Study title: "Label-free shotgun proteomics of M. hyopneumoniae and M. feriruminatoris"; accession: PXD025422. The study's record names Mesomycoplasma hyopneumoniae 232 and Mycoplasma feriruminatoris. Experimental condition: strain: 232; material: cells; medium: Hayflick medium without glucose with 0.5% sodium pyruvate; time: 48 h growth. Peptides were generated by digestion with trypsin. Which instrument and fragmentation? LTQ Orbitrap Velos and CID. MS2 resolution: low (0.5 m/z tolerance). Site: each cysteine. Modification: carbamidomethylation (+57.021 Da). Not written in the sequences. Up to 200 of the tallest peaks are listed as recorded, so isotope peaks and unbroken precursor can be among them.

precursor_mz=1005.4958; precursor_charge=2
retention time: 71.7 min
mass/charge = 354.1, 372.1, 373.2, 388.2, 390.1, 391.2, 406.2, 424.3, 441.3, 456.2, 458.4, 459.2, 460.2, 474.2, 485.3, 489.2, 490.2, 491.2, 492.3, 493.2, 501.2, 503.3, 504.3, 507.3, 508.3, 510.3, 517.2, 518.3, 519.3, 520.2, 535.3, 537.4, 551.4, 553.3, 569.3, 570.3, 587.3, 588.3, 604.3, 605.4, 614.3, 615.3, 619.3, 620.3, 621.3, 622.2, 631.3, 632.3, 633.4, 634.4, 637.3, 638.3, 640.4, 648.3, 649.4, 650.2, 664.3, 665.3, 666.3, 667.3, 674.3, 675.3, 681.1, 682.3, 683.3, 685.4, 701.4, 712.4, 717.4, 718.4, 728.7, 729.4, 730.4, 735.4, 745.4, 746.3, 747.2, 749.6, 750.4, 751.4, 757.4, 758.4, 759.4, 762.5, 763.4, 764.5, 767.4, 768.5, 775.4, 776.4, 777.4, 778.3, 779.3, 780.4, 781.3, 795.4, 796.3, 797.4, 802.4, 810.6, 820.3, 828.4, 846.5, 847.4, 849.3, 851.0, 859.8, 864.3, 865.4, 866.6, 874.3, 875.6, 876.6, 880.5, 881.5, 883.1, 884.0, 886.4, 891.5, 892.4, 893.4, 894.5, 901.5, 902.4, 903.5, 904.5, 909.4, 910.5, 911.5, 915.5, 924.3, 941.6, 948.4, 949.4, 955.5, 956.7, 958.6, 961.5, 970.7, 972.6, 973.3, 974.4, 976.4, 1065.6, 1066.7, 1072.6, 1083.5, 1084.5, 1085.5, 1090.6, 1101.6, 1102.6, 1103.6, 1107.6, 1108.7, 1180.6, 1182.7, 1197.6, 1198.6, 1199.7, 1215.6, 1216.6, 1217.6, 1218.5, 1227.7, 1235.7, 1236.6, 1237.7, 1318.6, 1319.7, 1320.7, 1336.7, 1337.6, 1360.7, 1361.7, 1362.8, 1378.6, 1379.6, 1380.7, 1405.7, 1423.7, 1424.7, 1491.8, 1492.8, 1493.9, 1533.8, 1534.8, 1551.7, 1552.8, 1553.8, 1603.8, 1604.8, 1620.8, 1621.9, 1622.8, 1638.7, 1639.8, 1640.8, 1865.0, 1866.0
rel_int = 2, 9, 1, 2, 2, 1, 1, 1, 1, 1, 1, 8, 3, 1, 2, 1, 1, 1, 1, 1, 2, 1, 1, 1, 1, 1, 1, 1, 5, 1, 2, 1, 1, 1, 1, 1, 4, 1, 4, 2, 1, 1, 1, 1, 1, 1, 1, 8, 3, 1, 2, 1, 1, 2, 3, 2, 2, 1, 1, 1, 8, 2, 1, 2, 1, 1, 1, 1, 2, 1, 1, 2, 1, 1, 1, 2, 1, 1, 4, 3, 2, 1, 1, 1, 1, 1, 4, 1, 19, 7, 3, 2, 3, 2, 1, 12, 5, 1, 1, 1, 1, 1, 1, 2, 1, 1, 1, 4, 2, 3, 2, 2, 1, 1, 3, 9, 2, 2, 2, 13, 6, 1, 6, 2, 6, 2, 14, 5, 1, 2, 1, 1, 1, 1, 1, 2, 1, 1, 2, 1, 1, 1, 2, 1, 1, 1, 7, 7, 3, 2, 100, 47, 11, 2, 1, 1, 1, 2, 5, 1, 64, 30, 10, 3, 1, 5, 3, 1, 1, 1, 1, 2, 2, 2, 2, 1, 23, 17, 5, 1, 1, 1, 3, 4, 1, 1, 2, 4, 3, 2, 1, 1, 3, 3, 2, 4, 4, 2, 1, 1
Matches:
- FLEELYNPTQTSQSPQK - 0.99
PTMs: none
Chemical formula: C89H136N22O31
Theoretical neutral mass: 2008.9742 Da
Intensity explained: 67%
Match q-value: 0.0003
Taxon: Mesomycoplasma hyopneumoniae
Measured neutral mass: 2008.977 Da
Stretches of unproven order: F1-E3, P8-T9, P15-K17
Peak labels: 459.2: y4; 587.3: y5; 674.3: y6; 775.4: y7; 903.5: y8; 1101.6: y10; 1215.6: y11; 1378.6: y12; 1491.8: y13; 746.3: y13^2; 390.1: b3; 519.3: b4; 632.3: b5; 795.4: b6; 909.4: b7; 1235.7: b10; 1336.7: b11; 1551.7: b13; 1638.7: b14; 1083.5: y10-H2O; 1197.6: y11-H2O; 1198.6: y11-NH3; 1361.7: y12-NH3; 891.5: b7-H2O; 892.4: b7-NH3; 1621.9: b14-NH3; 604.3: a5; 767.4: a6; 881.5: a7; 372.1: b3-H2O or y3; 460.2: y4 isotope; 520.2: b4 isotope; 588.3: y5 isotope; 633.4: b5 isotope; 675.3: y6 isotope; 776.4: y7 isotope; 796.3: b6 isotope; 893.4: b7-NH3 isotope; 904.5: y8 isotope; 910.5: b7 isotope; 1102.6: y10 isotope; 1199.7: y11-NH3 isotope; 1216.6: y11 isotope; 1236.6: b10 isotope; 1337.6: b11 isotope; 1362.8: y12-NH3 isotope; 1379.6: y12 isotope; 1552.8: b13 isotope; 1622.8: b14-NH3 isotope; 1639.8: b14 isotope